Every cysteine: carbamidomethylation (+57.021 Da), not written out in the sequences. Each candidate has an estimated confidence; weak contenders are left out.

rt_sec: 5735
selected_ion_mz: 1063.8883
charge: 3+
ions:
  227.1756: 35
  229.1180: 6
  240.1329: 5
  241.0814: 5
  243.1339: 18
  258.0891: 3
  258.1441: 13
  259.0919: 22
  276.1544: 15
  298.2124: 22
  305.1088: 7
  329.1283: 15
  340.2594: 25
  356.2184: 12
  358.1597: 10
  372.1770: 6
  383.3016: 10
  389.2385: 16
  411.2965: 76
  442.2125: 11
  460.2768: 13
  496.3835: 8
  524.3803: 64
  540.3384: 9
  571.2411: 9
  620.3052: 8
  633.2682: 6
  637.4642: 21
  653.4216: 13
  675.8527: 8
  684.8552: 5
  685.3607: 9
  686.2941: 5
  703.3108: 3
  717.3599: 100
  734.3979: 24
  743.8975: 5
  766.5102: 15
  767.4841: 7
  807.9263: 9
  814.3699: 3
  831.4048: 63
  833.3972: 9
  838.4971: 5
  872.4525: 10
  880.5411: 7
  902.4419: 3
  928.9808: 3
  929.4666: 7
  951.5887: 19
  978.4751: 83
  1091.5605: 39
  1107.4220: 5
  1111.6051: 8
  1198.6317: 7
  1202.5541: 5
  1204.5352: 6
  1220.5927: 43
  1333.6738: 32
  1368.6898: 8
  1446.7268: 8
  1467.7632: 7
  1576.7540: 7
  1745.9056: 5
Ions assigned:
y2 276.15
y3 389.24
y4 460.28
y5 620.31
y6 717.36
y7 831.40
y8 978.48
y9 1091.56
y10 1220.59
y11 1333.67
b2 227.18
b3 340.26
b4 411.30
b5 524.38
b6 637.46
b7 766.51
b8 880.54
b9 951.59
b10 1111.61
b11 1198.63
y2-H2O 258.14
y7-NH3 814.37
b14-H2O 1467.76
a4 383.30
a5 496.38
VE internal 229.12
EE-H2O internal 241.08
IE internal 243.13
PC internal 258.09
EE internal 259.09
ILA internal 298.21
PCA internal 329.13
IIE internal 356.22
VEE internal 358.16
EEI internal 372.18
PCAL internal 442.21
Proposed peptides: {"IILAIIENACSSTVEEILELFNPCALEK": 0.99}
Modifications: only the fixed ones
Molecular formula: C141H233N33O46S2
Error: +2.6 ppm
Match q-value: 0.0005
From protein: Uncharacterized protein (PSYICH_LOCUS2365, A0A9P0CK82)
Residues: 127-154
Species: Psylliodes chrysocephalus
Neutral mass: 3188.643 Da
Order taken from the database: S12-I17, E27-K28

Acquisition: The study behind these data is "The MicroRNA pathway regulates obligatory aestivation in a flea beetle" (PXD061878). The sample analysed here came from Psylliodes chrysocephalus. Sample details: material: whole body, adult females (pool of 4). Proteins were proteolysed with trypsin. Fragmentation was carried out by HCD, with Q Exactive as the instrument.